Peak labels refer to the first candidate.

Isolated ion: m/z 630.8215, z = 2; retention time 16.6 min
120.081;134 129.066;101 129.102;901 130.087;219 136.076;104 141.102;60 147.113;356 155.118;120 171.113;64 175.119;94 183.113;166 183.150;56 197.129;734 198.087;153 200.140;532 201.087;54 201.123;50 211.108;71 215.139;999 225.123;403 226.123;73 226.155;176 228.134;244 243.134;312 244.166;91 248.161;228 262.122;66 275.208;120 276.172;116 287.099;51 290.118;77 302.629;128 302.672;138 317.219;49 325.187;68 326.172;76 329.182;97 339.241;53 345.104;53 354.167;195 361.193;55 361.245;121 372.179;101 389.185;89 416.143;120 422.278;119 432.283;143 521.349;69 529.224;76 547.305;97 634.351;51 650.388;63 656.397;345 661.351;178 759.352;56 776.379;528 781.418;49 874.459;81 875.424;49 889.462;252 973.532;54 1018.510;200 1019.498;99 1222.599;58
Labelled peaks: y1 = 147.113, y2 = 248.161, y3 = 361.245, y4 = 432.283, y5 = 547.305, y6 = 661.351, y7 = 776.379, y8 = 889.462, y9 = 1018.510, b2 = 243.134, b3 = 372.179, y1-H2O = 129.102, y1-NH3 = 130.087, y7-NH3 = 759.352, b2-H2O = 225.123, b3-H2O = 354.167, a2 = 215.139, int(DND) = 345.104, int(DNDA) = 416.143
Possible sequences:
- ELEIDNDALTK: 99%
PTMs: none
Molecular formula: C53H89N13O22
Explained intensity: 50%
Source protein: Peptidase M16C associated domain-containing protein (LOC100836872, I1IEX5)
Protein positions: 981-991
Order not fixed by the main ion series: E1-L2

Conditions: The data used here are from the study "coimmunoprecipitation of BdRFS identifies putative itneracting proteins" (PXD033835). The sample was sourced from Brachypodium distachyon. Protease for the digest: trypsin. Spectra were recorded on Q Exactive HF using HCD fragmentation.